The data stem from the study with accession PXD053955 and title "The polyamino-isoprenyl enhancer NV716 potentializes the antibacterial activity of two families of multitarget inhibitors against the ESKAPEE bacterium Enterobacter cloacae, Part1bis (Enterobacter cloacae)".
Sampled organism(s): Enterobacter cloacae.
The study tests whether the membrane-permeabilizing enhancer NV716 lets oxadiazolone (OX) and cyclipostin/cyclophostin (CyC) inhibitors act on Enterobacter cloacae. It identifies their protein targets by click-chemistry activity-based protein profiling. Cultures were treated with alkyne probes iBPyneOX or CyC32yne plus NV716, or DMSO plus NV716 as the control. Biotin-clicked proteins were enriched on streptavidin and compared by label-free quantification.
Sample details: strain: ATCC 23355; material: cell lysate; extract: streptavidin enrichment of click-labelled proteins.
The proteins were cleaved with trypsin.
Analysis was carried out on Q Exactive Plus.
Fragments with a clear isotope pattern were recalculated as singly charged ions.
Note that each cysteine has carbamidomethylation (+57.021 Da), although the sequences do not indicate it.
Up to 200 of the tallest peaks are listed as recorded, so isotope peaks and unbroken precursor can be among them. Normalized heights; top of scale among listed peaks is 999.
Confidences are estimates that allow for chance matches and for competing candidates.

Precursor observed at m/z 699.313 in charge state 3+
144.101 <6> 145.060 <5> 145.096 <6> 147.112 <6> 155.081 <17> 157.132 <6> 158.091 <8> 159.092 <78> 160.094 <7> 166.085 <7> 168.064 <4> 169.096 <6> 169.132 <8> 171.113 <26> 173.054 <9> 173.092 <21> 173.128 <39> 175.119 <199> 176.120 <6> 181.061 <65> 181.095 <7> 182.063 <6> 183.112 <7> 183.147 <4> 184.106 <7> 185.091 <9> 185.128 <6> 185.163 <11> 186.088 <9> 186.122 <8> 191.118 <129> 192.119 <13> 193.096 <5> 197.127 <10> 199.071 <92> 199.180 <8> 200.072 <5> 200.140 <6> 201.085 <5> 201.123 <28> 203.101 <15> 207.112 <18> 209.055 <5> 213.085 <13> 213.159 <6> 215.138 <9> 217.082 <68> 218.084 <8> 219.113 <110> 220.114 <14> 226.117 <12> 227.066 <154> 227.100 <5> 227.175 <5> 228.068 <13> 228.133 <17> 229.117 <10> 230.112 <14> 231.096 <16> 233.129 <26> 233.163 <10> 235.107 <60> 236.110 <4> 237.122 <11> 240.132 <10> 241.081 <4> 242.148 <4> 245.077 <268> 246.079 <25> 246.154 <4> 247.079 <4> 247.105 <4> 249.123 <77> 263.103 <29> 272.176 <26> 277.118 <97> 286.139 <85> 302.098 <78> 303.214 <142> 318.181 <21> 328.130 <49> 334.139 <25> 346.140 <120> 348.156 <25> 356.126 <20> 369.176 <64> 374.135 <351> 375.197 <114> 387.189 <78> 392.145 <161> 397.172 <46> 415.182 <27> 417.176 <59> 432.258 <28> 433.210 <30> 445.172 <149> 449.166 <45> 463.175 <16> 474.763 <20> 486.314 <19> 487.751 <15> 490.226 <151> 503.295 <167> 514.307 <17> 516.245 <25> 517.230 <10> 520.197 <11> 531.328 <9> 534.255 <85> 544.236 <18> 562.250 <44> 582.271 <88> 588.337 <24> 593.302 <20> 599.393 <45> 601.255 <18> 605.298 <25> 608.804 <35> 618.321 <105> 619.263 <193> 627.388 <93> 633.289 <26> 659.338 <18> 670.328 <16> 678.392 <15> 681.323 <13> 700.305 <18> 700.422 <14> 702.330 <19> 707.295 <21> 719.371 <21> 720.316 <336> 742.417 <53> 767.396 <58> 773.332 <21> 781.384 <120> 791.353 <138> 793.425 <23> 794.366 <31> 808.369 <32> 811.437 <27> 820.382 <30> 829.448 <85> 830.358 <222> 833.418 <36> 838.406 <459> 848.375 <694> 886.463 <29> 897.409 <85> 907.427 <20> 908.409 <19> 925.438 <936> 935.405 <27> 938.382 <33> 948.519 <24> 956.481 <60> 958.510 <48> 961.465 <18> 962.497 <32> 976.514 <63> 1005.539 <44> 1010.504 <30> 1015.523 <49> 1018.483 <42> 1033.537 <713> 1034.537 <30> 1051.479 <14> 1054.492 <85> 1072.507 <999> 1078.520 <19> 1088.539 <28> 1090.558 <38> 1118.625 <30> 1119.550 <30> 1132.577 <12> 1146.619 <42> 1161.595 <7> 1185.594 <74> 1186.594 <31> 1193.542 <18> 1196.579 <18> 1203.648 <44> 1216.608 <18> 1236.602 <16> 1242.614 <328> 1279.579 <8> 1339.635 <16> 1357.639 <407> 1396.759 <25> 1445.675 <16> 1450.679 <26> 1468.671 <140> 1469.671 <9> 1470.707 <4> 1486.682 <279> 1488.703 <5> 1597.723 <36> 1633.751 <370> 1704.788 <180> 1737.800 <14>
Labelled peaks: 175.119 is y1, 303.214 is y2, 432.258 is y3, 503.295 is y4, 618.321 is y5, 781.384 is y6, 838.406 is y7, 925.438 is y8, 1072.507 is y9, 1185.594 is y10, 593.302 is y10^2, 1242.614 is y11, 1357.639 is y12, 1486.682 is y13, 1633.751 is y14, 1704.788 is y15, 245.077 is b2, 392.145 is b3, 158.091 is y1-NH3, 907.427 is y8-H2O, 908.409 is y8-NH3, 1054.492 is y9-H2O, 1339.635 is y12-H2O, 1468.671 is y13-H2O, 808.369 is y14-H2O^2, 227.066 is b2-H2O, 374.135 is b3-H2O, 445.172 is b4-H2O, 217.082 is a2, 145.060 is SG internal, 171.113 is GL internal, 173.054 is DG internal, 173.092 is AE-CO internal, 191.118 is FA-CO internal, 201.085 is AE internal, 207.112 is FS-CO internal, 219.113 is FA internal, 235.107 is FS internal, 249.123 is FE-CO internal, 263.103 is DF internal, 277.118 is FE internal, 286.139 is DGL internal, 302.098 is EDG internal, 318.181 is GLF internal, 334.139 is DFA internal, 348.156 is AFE internal, 415.182 is EDGL internal, 433.210 is DGLF internal, 449.166 is FEDG internal, 176.120 is y1 M+1, 192.119 is FA-CO internal M+1, 218.084 is a2 M+1, 220.114 is FA internal M+1, 228.068 is b2-H2O M+1, 236.110 is FS internal M+1, 246.079 is b2 M+1, 1186.594 is y10 M+1, 1469.671 is y13-H2O M+1
Proposed peptides:
1. EDFAFEDGLFSGYDAEKR, almost certain
Molecular formula: C94H130N22O33; Calculated mass: 2094.9171 Da; Explained intensity: 55%; Bonds covered: 16 of 17; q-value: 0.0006; From protein: Formate dehydrogenase-N subunit alpha (fdnG, A0A7H8UGN5); Protein positions: 314-331; Measured neutral mass: 2094.917 Da